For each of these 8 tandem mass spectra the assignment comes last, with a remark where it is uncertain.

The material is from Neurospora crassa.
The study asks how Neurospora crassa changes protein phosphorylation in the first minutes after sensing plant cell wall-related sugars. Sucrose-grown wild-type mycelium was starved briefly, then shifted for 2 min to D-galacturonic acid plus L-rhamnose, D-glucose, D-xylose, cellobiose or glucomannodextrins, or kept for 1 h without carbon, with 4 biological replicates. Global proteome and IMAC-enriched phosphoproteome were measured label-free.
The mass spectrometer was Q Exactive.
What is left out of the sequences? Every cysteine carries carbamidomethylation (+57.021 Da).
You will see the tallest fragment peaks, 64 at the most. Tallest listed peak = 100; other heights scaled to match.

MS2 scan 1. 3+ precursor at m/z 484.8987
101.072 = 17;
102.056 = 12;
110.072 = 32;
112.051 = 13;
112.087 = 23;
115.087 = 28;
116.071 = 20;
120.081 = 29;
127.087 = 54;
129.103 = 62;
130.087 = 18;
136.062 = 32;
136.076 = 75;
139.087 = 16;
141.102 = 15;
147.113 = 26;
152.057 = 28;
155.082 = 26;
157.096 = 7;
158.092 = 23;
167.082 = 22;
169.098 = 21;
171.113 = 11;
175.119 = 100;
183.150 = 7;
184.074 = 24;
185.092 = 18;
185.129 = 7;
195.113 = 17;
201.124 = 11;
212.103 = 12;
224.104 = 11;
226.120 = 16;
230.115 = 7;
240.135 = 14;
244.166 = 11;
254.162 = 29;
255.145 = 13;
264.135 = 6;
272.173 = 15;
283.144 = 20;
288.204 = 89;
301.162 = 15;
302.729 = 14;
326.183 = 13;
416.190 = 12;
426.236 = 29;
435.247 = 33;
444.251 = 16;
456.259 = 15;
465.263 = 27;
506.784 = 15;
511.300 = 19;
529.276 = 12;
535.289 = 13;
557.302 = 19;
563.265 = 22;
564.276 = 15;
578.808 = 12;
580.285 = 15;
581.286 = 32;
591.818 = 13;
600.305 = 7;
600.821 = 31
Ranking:
#1 GPSTT(+79.97)PSRAETLR - likely, 75%
#2 GPSTTPSRAET(+79.97)LR - long shot, 15%
#3 GPSTTPS(+79.97)RAETLR - long shot, 10%
Too few site-determining ions to place the modification firmly.
Fragment ions under the best match:
101.072 = 17 (?);
102.056 = 12 (E immonium);
110.072 = 32 (?);
112.051 = 13 (?);
112.087 = 23 (R-NH3 immonium);
115.087 = 28 (?);
116.071 = 20 (?);
120.081 = 29 (?);
127.087 = 54 (a2);
129.103 = 62 (?);
130.087 = 18 (?);
136.062 = 32 (?);
136.076 = 75 (?);
139.087 = 16 (?);
141.102 = 15 (?);
147.113 = 26 (?);
152.057 = 28 (?);
155.082 = 26 (b2);
157.096 = 7 (?);
158.092 = 23 (y1-NH3);
167.082 = 22 (?);
169.098 = 21 (?);
171.113 = 11 (?);
175.119 = 100 (y1);
183.150 = 7 (?);
184.074 = 24 (?);
185.092 = 18 (?);
185.129 = 7 (?);
195.113 = 17 (?);
201.124 = 11 (?);
212.103 = 12 (?);
224.104 = 11 (b3-H2O);
226.120 = 16 (?);
230.115 = 7 (?);
240.135 = 14 (?);
244.166 = 11 (?);
254.162 = 29 (?);
255.145 = 13 (?);
264.135 = 6 (?);
272.173 = 15 (?);
283.144 = 20 (?);
288.204 = 89 (y2);
301.162 = 15 (?);
302.729 = 14 (?);
326.183 = 13 (?);
416.190 = 12 (?);
426.236 = 29 (?);
435.247 = 33 (?);
444.251 = 16 (?);
456.259 = 15 (y8-H2O 2+);
465.263 = 27 (y8 2+);
506.784 = 15 (y9-H3PO4 2+);
511.300 = 19 (?);
529.276 = 12 (?);
535.289 = 13 (?);
557.302 = 19 (y10-H3PO4 2+);
563.265 = 22 (?);
564.276 = 15 (?);
578.808 = 12 (?);
580.285 = 15 (?);
581.286 = 32 (?);
591.818 = 13 (?);
600.305 = 7 (?);
600.821 = 31 (y11-H3PO4 2+)

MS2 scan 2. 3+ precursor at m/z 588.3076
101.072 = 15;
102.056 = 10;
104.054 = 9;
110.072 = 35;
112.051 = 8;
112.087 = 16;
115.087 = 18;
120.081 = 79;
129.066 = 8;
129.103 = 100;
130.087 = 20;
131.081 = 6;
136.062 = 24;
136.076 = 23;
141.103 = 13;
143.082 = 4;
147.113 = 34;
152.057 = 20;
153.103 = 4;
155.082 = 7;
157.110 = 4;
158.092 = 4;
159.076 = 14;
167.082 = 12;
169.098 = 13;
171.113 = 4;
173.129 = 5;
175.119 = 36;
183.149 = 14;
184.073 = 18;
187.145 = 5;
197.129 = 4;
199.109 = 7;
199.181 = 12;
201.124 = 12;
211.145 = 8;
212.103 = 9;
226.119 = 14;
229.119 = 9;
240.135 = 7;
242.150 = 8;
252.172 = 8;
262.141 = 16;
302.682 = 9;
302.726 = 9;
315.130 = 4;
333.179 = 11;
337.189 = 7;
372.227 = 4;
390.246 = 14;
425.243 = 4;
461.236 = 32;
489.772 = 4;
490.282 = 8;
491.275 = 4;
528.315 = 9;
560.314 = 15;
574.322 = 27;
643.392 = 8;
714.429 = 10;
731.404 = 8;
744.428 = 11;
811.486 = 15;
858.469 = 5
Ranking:
#1 KSAAGLLS(+79.97)PNGLLGAADK - near certain, 99%
Modifications: phosphorylation on S8 | Explained intensity: 30% | Order taken from the database: K1-L6, L7-P9, G11-L12, G14-A15
Fragment ions:
101.072 = 15 (?);
102.056 = 10 (?);
104.054 = 9 (?);
110.072 = 35 (?);
112.051 = 8 (?);
112.087 = 16 (?);
115.087 = 18 (?);
120.081 = 79 (?);
129.066 = 8 (?);
129.103 = 100 (y1-H2O);
130.087 = 20 (y1-NH3);
131.081 = 6 (?);
136.062 = 24 (?);
136.076 = 23 (?);
141.103 = 13 (?);
143.082 = 4 (?);
147.113 = 34 (y1);
152.057 = 20 (?);
153.103 = 4 (?);
155.082 = 7 (?);
157.110 = 4 (?);
158.092 = 4 (?);
159.076 = 14 (?);
167.082 = 12 (?);
169.098 = 13 (?);
171.113 = 4 (?);
173.129 = 5 (?);
175.119 = 36 (?);
183.149 = 14 (?);
184.073 = 18 (?);
187.145 = 5 (?);
197.129 = 4 (?);
199.109 = 7 (b2-NH3);
199.181 = 12 (?);
201.124 = 12 (?);
211.145 = 8 (?);
212.103 = 9 (?);
226.119 = 14 (?);
229.119 = 9 (?);
240.135 = 7 (?);
242.150 = 8 (?);
252.172 = 8 (?);
262.141 = 16 (y2);
302.682 = 9 (?);
302.726 = 9 (?);
315.130 = 4 (?);
333.179 = 11 (y3);
337.189 = 7 (?);
372.227 = 4 (?);
390.246 = 14 (?);
425.243 = 4 (?);
461.236 = 32 (y5);
489.772 = 4 (b11-H3PO4 2+);
490.282 = 8 (?);
491.275 = 4 (?);
528.315 = 9 (b6);
560.314 = 15 (?);
574.322 = 27 (y6);
643.392 = 8 (?);
714.429 = 10 (?);
731.404 = 8 (?);
744.428 = 11 (y8);
811.486 = 15 (?);
858.469 = 5 (y9)

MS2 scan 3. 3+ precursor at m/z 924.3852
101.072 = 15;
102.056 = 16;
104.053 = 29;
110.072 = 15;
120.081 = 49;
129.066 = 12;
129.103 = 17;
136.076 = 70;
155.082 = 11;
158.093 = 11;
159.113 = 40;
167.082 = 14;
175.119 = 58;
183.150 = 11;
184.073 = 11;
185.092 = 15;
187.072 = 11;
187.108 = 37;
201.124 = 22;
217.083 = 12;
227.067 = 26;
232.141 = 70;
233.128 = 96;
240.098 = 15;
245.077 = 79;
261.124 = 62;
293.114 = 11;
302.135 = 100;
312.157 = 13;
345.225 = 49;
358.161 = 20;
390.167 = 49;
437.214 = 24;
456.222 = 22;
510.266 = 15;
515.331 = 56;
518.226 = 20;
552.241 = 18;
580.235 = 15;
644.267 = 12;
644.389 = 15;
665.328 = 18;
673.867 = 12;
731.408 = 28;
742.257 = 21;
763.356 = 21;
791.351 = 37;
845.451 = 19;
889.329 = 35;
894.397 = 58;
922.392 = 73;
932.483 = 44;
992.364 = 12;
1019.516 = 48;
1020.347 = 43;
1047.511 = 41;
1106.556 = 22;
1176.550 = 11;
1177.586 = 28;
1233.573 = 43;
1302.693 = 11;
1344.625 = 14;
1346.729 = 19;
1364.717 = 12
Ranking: no reliable match

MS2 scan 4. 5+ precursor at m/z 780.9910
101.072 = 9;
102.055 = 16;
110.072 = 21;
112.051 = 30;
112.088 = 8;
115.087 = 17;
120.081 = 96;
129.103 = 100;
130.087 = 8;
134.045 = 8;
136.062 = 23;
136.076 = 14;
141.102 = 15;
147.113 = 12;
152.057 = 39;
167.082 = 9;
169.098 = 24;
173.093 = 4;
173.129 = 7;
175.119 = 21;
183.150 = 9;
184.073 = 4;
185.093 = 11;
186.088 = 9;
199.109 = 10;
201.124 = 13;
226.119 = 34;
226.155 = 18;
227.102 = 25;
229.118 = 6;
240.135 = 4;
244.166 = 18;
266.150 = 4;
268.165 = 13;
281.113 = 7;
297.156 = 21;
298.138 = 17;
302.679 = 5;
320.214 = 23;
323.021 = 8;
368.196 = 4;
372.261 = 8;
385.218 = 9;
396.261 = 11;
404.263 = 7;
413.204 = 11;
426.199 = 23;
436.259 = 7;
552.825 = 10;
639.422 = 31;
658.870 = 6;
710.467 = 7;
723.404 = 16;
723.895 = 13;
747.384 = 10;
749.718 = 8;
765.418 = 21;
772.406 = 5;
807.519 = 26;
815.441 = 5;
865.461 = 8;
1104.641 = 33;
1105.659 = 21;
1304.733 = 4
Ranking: unidentified

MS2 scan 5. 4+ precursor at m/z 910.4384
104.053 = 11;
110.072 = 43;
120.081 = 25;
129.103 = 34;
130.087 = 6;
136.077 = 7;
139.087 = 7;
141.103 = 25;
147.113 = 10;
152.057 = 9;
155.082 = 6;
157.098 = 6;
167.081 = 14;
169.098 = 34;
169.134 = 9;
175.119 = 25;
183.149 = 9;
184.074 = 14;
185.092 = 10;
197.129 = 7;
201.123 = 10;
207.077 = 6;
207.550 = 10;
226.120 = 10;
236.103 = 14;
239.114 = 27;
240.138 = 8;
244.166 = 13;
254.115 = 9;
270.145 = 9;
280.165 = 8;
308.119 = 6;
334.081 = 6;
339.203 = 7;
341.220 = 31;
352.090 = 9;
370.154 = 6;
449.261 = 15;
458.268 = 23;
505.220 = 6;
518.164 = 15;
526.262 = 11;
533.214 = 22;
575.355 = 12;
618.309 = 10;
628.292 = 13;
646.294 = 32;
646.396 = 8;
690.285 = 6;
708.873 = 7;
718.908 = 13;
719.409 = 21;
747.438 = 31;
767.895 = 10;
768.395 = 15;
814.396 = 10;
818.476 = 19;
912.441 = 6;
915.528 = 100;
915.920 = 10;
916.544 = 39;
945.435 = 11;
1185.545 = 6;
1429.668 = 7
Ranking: no peptide assigned

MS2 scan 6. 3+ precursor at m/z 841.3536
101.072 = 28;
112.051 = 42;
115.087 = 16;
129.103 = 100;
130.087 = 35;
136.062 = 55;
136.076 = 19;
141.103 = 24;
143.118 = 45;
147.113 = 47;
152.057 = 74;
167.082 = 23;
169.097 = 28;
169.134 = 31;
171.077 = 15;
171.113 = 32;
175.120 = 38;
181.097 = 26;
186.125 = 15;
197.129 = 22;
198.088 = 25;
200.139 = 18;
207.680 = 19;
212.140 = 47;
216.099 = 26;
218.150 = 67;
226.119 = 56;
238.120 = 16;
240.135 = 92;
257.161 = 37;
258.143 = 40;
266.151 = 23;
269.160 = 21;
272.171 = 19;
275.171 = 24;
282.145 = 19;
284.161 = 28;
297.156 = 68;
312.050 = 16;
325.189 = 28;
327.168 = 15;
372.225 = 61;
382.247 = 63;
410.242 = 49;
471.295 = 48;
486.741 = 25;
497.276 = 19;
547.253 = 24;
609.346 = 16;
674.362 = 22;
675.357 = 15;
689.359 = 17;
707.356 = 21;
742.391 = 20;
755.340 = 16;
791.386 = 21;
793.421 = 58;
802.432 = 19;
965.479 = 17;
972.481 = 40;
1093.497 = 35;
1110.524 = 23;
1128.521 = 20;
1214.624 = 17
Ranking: unknown

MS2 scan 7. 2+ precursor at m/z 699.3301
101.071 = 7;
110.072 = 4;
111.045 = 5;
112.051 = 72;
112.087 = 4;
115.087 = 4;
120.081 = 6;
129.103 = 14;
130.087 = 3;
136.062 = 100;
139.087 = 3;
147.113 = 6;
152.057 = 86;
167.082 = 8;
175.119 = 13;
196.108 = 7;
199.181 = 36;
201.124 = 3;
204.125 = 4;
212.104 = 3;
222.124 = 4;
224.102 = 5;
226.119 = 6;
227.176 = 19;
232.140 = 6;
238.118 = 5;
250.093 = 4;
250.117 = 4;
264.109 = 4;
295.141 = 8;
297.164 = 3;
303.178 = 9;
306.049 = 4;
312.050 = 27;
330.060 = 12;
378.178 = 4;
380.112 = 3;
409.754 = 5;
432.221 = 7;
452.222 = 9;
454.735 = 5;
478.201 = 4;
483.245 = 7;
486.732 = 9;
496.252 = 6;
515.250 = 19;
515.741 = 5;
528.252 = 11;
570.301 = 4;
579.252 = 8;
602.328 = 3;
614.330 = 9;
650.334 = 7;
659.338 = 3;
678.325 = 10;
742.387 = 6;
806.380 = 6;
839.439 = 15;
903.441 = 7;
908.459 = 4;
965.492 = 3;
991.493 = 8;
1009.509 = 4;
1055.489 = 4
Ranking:
#1 ILTS(+79.97)PQVM(+15.99)EAGR - very likely, 90%
#2 ILT(+79.97)SPQVM(+15.99)EAGR - long shot, 5%
Too few site-determining ions to place the modification firmly.
Modifications: phosphorylation on S4 and oxidation on M8 | Explained intensity: 26% | Order taken from the database: T3-S4
Fragment ions under the best match:
101.071 = 7 (Q immonium);
110.072 = 4 (?);
111.045 = 5 (?);
112.051 = 72 (?);
112.087 = 4 (R-NH3 immonium);
115.087 = 4 (?);
120.081 = 6 (?);
129.103 = 14 (?);
130.087 = 3 (?);
136.062 = 100 (?);
139.087 = 3 (?);
147.113 = 6 (?);
152.057 = 86 (?);
167.082 = 8 (?);
175.119 = 13 (y1);
196.108 = 7 (?);
199.181 = 36 (a2);
201.124 = 3 (?);
204.125 = 4 (?);
212.104 = 3 (?);
222.124 = 4 (?);
224.102 = 5 (?);
226.119 = 6 (?);
227.176 = 19 (b2);
232.140 = 6 (y2);
238.118 = 5 (?);
250.093 = 4 (?);
250.117 = 4 (?);
264.109 = 4 (?);
295.141 = 8 (?);
297.164 = 3 (?);
303.178 = 9 (y3);
306.049 = 4 (?);
312.050 = 27 (?);
330.060 = 12 (?);
378.178 = 4 (?);
380.112 = 3 (?);
409.754 = 5 (?);
432.221 = 7 (y4);
452.222 = 9 (y8 2+);
454.735 = 5 (?);
478.201 = 4 (?);
483.245 = 7 (?);
486.732 = 9 (y9-H3PO4 2+);
496.252 = 6 (?);
515.250 = 19 (?);
515.741 = 5 (?);
528.252 = 11 (?);
570.301 = 4 (?);
579.252 = 8 (y5);
602.328 = 3 (?);
614.330 = 9 (y6-CH4SO);
650.334 = 7 (?);
659.338 = 3 (?);
678.325 = 10 (y6);
742.387 = 6 (y7-CH4SO);
806.380 = 6 (y7);
839.439 = 15 (y8-CH4SO);
903.441 = 7 (y8);
908.459 = 4 (?);
965.492 = 3 (?);
991.493 = 8 (?);
1009.509 = 4 (?);
1055.489 = 4 (?)

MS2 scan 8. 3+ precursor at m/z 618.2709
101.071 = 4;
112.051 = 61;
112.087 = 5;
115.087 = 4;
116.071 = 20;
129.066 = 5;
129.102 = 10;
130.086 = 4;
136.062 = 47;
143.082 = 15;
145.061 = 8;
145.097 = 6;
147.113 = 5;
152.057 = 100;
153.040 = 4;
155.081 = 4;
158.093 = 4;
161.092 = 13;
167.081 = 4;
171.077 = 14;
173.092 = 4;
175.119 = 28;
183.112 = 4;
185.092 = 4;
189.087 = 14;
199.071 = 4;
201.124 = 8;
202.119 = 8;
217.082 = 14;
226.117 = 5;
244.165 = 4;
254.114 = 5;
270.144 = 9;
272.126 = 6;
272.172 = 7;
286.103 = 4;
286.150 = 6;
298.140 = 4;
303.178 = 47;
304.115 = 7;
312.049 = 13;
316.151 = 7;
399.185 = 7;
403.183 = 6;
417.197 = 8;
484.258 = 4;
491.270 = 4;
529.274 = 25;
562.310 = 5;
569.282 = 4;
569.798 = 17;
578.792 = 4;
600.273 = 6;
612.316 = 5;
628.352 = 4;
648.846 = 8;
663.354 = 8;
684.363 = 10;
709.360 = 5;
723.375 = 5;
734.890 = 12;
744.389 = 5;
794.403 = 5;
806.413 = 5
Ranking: none found